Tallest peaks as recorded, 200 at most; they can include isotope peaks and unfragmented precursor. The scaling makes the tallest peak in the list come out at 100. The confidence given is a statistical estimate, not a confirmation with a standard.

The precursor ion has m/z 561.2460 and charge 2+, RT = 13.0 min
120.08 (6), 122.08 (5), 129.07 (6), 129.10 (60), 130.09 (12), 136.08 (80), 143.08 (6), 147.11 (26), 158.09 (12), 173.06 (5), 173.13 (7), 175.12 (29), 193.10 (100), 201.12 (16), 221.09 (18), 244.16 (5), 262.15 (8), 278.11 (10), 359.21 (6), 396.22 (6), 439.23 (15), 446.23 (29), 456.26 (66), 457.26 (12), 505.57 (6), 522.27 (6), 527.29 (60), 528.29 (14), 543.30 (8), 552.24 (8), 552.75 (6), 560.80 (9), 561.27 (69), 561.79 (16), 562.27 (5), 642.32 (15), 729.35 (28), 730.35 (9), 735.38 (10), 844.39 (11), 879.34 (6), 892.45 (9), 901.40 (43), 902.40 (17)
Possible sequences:
  GYGDSDAPPSR	0.99
Modified residues: none; Chemical formula: C46H68N14O19; Calculated mass: 1120.4785 Da; Precursor mass error: -1.0 ppm; Bond coverage: 9 of 10; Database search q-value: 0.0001; Precursor neutral mass: 1120.477 Da; Stretches of unproven order: G1-Y2
What each peak is: 175.12 [y1], 262.15 [y2], 359.21 [y3], 456.26 [y4], 527.29 [y5], 642.32 [y6], 729.35 [y7], 844.39 [y8], 901.40 [y9], 221.09 [b2], 278.11 [b3], 158.09 [y1-NH3], 439.23 [y4-NH3], 193.10 [a2], 552.24 [parent-H2O^2+], 173.06 [internal-GD], 136.08 [immonium Y], 457.26 [y4 13C], 528.29 [y5 13C], 552.75 [parent-H2O^2+ 13C], 902.40 [y9 13C]

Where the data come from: Organism of origin: Arabidopsis thaliana. Proteolysis was carried out with trypsin. The measurements used Orbitrap Exploris 480 as the mass spectrometer and HCD for fragmentation.